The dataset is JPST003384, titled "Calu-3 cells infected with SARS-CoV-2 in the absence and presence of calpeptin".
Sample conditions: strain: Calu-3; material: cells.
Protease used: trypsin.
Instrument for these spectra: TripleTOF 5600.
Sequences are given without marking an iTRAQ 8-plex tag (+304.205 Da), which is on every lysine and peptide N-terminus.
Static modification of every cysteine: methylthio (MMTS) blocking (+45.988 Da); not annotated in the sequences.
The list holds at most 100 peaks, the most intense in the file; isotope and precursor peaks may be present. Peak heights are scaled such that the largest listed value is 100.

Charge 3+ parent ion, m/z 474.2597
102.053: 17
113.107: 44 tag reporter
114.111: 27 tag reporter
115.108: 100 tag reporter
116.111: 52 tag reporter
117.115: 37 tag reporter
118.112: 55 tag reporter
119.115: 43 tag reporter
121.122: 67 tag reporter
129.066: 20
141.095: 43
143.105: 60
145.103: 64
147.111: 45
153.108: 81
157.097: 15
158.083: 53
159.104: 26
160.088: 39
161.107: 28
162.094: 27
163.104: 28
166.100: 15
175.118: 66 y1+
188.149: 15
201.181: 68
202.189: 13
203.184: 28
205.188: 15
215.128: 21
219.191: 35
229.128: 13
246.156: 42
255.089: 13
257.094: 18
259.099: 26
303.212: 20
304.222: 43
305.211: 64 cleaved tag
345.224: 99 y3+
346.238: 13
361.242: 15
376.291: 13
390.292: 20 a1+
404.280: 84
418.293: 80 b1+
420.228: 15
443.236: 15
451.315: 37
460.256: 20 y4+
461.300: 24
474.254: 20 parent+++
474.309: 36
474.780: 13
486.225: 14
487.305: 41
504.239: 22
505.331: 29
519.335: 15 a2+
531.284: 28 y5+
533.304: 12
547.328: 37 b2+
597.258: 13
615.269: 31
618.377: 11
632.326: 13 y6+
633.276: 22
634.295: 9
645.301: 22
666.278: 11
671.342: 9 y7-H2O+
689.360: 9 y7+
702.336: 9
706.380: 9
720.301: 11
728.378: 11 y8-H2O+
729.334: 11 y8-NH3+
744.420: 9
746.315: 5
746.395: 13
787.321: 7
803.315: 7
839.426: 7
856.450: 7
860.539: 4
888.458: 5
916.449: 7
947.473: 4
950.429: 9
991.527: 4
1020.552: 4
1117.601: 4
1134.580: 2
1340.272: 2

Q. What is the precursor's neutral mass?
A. 1419.757 Da, from (m/z − 1.00728) × 3.

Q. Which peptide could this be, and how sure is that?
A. LEQGGTADGLR (firm, 99%)

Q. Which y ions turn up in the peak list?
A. y1, y3, y4, y5, y6 and y7.

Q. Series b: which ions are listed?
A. b1 and b2.